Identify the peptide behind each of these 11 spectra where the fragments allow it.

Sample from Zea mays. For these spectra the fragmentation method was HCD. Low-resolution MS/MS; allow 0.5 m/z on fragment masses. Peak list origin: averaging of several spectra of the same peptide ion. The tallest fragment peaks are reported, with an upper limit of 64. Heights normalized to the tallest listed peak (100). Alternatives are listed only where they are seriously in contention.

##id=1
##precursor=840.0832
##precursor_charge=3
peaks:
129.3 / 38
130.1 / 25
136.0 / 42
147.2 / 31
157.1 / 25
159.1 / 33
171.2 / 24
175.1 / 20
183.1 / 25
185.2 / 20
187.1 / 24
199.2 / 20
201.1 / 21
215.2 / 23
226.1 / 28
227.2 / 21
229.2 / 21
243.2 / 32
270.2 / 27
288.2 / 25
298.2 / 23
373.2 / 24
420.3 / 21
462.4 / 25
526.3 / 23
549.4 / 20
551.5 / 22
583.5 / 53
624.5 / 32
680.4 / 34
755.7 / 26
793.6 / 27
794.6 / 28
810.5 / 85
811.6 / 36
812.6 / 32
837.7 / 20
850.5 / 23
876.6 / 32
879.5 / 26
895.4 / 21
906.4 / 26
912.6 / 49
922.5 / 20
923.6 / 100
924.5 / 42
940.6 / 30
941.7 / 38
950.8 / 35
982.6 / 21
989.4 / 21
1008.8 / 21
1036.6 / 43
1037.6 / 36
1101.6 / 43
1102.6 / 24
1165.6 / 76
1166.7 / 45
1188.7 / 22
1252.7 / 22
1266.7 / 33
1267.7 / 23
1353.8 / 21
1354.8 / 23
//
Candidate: ADARPLADIIETSPQM(ox)LMEC(cam)LK, probability 0.90 or ADARPLADIIETSPQMLM(ox)EC(cam)LK, probability 0.10
Assignments, assuming the first: y1 147.2, y3 420.3, y4 549.4, y5 680.4, y6 793.6, y7 940.6, y9 1165.6, y10 1252.7, y15^2 912.6, b2 187.1, b6 624.5, b8 810.5, b9 923.6, b9^2 462.4, b10 1036.6, b11^2 583.5, b12 1266.7, y7-H2O 922.5, a2 159.1, b13 or y11 1353.8, b8 13C 811.6, b9 13C 924.5, b10 13C 1037.6, b12 13C 1267.7

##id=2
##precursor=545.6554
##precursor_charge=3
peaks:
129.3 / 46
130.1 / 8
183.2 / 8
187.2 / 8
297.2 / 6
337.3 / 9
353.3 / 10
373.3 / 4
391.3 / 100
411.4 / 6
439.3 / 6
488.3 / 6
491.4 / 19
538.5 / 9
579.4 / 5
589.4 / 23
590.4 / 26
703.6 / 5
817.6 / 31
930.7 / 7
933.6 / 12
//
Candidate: EKPVGPPLDLVVPFK, probability 0.90
Assignments: y3 391.3, y5 589.4, y7 817.6, y8 930.7, b7^2 353.3, b9 933.6, y3-H2O 373.3, b3-H2O 337.3, b6-H2O 590.4, b2^2 or y1-H2O 129.3

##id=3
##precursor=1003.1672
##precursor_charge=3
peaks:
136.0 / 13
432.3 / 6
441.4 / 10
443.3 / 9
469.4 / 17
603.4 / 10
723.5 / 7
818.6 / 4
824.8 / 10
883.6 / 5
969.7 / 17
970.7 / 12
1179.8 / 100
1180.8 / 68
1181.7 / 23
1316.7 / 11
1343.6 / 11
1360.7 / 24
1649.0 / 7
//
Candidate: AVYHMPTTENDTPSGNIPLALQSLFYK, probability 0.60 or another sequence or form, probability 0.40
Assignments: y8 969.7, y10 1179.8, y15^2 824.8, b12 1360.7, y13-H2O^2 723.5, b8-H2O 883.6, b12-NH3 1343.6, a4 443.3, imm. Y 136.0, y8 13C 970.7, y10 13C 1180.8

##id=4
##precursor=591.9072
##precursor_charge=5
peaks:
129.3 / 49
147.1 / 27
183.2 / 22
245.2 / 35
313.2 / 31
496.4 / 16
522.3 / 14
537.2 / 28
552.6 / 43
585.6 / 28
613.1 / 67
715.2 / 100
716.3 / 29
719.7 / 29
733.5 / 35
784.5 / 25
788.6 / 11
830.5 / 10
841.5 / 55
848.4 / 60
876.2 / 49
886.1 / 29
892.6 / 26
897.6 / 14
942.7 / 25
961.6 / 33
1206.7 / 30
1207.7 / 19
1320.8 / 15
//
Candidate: EMDRPIVHLDLHPTNILLDENM(ox)VPK, probability 0.90
Assignments: y1 147.1, y6 733.5, y7 848.4, y8 961.6, b7 841.5, b10 1206.7, b14^3 552.6, y7-H2O 830.5, b10 13C 1207.7

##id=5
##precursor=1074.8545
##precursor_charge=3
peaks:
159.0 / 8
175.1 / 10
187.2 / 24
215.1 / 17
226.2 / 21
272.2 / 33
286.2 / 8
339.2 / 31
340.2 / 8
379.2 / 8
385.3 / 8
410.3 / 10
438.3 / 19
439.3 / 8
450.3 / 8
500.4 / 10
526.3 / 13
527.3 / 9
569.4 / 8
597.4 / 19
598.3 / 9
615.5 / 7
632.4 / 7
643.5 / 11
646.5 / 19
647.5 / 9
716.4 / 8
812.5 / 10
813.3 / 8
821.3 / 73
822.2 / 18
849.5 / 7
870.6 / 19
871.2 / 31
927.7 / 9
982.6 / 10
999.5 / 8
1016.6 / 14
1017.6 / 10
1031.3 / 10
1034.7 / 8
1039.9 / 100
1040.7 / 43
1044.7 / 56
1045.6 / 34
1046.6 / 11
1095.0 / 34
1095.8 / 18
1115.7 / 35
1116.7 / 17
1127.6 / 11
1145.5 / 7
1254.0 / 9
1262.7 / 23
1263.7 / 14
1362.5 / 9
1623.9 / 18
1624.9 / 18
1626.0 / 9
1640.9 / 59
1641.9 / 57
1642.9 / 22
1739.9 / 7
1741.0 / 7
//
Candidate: DVGLDSENWQ(deam)PQIVPSGHFAPVSDLTWAR, probability 0.55 or DVGLDSEN(deam)WQPQIVPSGHFAPVSDLTWAR, probability 0.25 or DVGLDSENWQPQ(deam)IVPSGHFAPVSDLTWAR, probability 0.15
Assignments, assuming the first: y1 175.1, y5 646.5, y9 1044.7, y10 1115.7, y11 1262.7, y15 1640.9, y15^2 821.3, y16 1739.9, y16^2 870.6, y19^2 1039.9, y24^2 1362.5, b2 215.1, b3 272.2, b4 385.3, b5 500.4, b7 716.4, b9 1016.6, b10 1145.5, b6-H2O 569.4, b9-NH3 999.5, b10-H2O 1127.6, a2 187.2, imm. W 159.0, y5 13C 647.5, b9 13C 1017.6, y9 13C 1045.6, y10 13C 1116.7, y11 13C 1263.7, y15 13C 1641.9, y16 13C 1741.0

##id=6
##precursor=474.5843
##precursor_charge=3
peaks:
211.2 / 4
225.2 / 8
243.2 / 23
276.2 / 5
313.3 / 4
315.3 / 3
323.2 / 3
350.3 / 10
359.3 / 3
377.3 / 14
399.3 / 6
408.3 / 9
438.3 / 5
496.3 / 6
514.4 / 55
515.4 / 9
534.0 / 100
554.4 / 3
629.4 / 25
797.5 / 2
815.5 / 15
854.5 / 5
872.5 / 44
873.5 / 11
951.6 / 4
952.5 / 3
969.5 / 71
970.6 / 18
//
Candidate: EILPPGSVDHTTR, probability 0.99
Assignments: y2 276.2, y3 377.3, y4 514.4, y5 629.4, y5^2 315.3, y7 815.5, y7^2 408.3, y8 872.5, y9 969.5, y10^2 534.0, b2 243.2, y3-H2O 359.3, y4-H2O 496.3, y7-H2O 797.5, y7-H2O^2 399.3, y8-H2O 854.5, y9-H2O 951.6, y10-H2O^3 350.3, b2-H2O 225.2, y4 13C 515.4, y8 13C 873.5, y9 13C 970.6

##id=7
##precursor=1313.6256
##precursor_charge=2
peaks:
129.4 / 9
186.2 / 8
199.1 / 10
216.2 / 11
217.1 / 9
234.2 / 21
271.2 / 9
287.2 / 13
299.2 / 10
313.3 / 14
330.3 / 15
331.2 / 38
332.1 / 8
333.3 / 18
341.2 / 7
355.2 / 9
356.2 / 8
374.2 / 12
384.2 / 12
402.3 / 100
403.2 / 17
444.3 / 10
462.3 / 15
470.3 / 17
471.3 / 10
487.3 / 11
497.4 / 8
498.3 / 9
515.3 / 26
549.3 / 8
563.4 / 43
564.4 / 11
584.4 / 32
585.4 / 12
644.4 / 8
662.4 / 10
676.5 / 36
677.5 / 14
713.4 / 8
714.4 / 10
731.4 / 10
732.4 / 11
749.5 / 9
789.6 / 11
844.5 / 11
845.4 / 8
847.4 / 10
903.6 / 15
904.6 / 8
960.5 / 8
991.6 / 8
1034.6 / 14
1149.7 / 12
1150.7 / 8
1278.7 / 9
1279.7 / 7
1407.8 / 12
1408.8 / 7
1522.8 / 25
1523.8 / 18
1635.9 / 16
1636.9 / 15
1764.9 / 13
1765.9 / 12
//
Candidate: DTNAIFSLELDEEDMNIITEVSK, probability 0.99
Assignments: y2 234.2, y3 333.3, y4 462.3, y5 563.4, y6 676.5, y7 789.6, y8 903.6, y9 1034.6, y10 1149.7, y11 1278.7, y12 1407.8, y13 1522.8, y14 1635.9, y15 1764.9, b3 331.2, b4 402.3, b5 515.3, b6 662.4, b7 749.5, b9 991.6, y2-H2O 216.2, y4-H2O 444.3, b2-H2O 199.1, b3-H2O 313.3, b4-H2O 384.2, b5-H2O 497.4, b5-NH3 498.3, b6-H2O 644.4, b7-H2O 731.4, b7-NH3 732.4, b8-H2O 844.5, a4 374.2, a5 487.3, b4 13C 403.2, y5 13C 564.4, y6 13C 677.5, y8 13C 904.6, y10 13C 1150.7, y11 13C 1279.7, y12 13C 1408.8, y13 13C 1523.8, y14 13C 1636.9, y15 13C 1765.9

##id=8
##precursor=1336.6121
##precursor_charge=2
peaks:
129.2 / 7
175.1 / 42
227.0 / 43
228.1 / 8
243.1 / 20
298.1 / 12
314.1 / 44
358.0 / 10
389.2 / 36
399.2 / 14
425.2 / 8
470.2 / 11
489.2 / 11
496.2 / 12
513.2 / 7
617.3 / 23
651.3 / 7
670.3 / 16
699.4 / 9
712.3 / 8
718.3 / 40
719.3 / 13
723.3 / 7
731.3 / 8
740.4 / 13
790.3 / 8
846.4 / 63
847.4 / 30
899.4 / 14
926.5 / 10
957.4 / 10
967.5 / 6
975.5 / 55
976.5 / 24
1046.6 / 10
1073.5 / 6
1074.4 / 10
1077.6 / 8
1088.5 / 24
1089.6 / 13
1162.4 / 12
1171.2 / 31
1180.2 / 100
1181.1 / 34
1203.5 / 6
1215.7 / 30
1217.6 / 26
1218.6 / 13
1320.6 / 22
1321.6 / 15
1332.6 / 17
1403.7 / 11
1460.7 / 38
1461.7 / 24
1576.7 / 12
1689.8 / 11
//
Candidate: ELAPESINENN(deam)GADEIEGATEVVDR, probability 0.85 or ELAPESINEN(deam)NGADEIEGATEVVDR, probability 0.05
Assignments, assuming the first: y1 175.1, y3 389.2, y5 617.3, y6 718.3, y8 846.4, y9 975.5, y10 1088.5, y11 1217.6, y12 1332.6, y13 1403.7, y14 1460.7, y14^2 731.3, y16 1689.8, y22^2 1180.2, y23^2 1215.7, b2 243.1, b3 314.1, b7 740.4, y4-H2O 470.2, y9-H2O 957.4, y22-H2O^2 1171.2, b7-NH3 723.3, a7 712.3, y6 13C 719.3, y8 13C 847.4, y9 13C 976.5, y10 13C 1089.6, y11 13C 1218.6, y14 13C 1461.7

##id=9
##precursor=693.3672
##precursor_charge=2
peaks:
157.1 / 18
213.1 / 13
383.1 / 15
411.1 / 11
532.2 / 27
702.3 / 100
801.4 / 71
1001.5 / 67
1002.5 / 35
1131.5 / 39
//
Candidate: AAIEEAVVAVEER, probability 0.90
Assignments: y4 532.2, y6 702.3, y7 801.4, y9 1001.5, y1-H2O 157.1, y9 13C 1002.5

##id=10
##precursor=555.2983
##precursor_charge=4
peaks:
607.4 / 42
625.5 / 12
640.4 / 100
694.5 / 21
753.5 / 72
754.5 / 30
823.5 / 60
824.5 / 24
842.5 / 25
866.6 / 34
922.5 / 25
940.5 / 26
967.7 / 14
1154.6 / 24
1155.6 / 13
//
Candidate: EERPLSEVVDPTLLGEVHAK, probability 0.90
Assignments: y6 640.4, y7 753.5, y8 866.6, y9 967.7, b5 625.5, b8 940.5, b10 1154.6, b5-H2O 607.4, b6-H2O 694.5, b7-H2O 823.5, b8-H2O 922.5, y7 13C 754.5, b10 13C 1155.6

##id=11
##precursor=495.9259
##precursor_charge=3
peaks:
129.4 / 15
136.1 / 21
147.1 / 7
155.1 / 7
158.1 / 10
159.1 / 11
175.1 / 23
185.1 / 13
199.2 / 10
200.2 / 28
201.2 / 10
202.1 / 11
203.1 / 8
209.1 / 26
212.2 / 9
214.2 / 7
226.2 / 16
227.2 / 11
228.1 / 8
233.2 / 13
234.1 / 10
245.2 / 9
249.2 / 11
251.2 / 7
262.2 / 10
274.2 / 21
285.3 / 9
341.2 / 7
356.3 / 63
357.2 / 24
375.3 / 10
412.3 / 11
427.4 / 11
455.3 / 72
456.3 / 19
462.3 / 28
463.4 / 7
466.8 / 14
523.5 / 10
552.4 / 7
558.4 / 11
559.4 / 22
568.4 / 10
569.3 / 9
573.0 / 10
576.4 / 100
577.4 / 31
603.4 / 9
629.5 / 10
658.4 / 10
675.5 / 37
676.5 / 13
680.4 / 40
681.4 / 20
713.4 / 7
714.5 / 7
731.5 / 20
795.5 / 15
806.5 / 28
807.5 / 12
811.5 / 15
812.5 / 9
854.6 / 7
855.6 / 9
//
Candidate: AHFVPQMVNSLSR, probability 0.99
Assignments: y1 175.1, y2 262.2, y3 375.3, y4 462.3, y5 576.4, y6 675.5, y7 806.5, b2 209.1, b3 356.3, b4 455.3, b5 552.4, b6 680.4, b7 811.5, y2-NH3 245.2, y5-H2O 558.4, y5-NH3 559.4, y6-NH3 658.4, a4 427.4, b4 13C 456.3, y4 13C 463.4, y5 13C 577.4, y6 13C 676.5, b6 13C 681.4, y7 13C 807.5, b7 13C 812.5